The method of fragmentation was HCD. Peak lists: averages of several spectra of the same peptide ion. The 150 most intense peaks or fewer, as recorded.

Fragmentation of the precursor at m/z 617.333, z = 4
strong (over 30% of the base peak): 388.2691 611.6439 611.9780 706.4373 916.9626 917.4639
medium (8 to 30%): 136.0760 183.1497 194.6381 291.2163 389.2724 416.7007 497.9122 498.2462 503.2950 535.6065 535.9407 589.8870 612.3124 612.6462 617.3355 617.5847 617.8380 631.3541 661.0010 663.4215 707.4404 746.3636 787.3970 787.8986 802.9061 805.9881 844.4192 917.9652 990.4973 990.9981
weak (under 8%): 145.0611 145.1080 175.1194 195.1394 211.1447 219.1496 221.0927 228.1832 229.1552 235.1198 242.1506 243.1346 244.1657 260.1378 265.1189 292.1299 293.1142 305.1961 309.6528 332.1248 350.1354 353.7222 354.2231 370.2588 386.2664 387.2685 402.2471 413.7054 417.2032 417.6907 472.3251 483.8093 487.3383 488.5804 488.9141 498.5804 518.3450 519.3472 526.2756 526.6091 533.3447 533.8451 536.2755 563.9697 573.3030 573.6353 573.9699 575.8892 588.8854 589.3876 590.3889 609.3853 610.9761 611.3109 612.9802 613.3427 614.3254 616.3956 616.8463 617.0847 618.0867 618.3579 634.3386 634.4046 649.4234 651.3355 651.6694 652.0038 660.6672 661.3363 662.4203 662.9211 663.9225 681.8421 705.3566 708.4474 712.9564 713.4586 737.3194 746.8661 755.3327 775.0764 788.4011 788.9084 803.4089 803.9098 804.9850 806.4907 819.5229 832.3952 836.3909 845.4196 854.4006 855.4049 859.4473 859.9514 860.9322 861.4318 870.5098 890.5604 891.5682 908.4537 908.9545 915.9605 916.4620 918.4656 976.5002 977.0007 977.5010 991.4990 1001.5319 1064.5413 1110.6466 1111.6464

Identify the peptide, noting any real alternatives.
[iTRAQ4plex]-DSRDVDEEK[iTRAQ4plex]ELLDFVPK[iTRAQ4plex]
Posterior probability: 99%

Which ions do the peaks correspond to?
291.2163 [y1]; 388.2691 [y2]; 194.6381 [y2++]; 487.3383 [y3]; 634.4046 [y4]; 260.1378 [b1]; 309.6528 [b4++]; 832.3952 [b6]; 416.7007 [b6++]; 681.8421 [b9++]; 746.3636 [b10++]; 497.9122 [b10+++]; 802.9061 [b11++]; 535.6065 [b11+++]; 859.4473 [b12++]; 573.3030 [b12+++]; 916.9626 [b13++]; 611.6439 [b13+++]; 990.4973 [b14++]; 660.6672 [b14+++]; 370.2588 [y2-H2O]; 616.3956 [y4-H2O]; 243.1346 [b3-H2O++]; 908.4537 [b13-NH3++]; 617.3355 [prec++++]; 402.2471 [internal EK[iTRAQ4plex]]; 145.1080 [intact tag]; 195.1394 [y2++ isotope]; 389.2724 [y2 isotope]; 417.2032 [b6++ isotope]; 498.2462 [b10+++ isotope]; 498.5804 [b10+++ 2nd isotope]; 535.9407 [b11+++ isotope]; 536.2755 [b11+++ 2nd isotope]; 573.6353 [b12+++ isotope]; 573.9699 [b12+++ 2nd isotope]; 611.9780 [b13+++ isotope]; 612.3124 [b13+++ 2nd isotope]; 612.6462 [b13+++ 3rd isotope]; 617.5847 [prec++++ isotope]; 617.8380 [prec++++ 2nd isotope]; 618.0867 [prec++++ 3rd isotope]; 661.0010 [b14+++ isotope]; 661.3363 [b14+++ 2nd isotope]; 746.8661 [b10++ isotope]; 803.4089 [b11++ isotope]; 803.9098 [b11++ 2nd isotope]; 859.9514 [b12++ isotope]; 908.9545 [b13-NH3++ isotope]; 917.4639 [b13++ isotope]; 917.9652 [b13++ 2nd isotope]; 918.4656 [b13++ 3rd isotope]; 990.9981 [b14++ isotope]; 991.4990 [b14++ 2nd isotope]

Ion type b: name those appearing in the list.
b1, b4, b6, b9, b10, b11, b12, b13 and b14.

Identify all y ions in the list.
y1, y2, y3 and y4.

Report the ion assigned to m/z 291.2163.
The m/z 291.2163 peak is y1, meaning the last residue (K), charge 1+.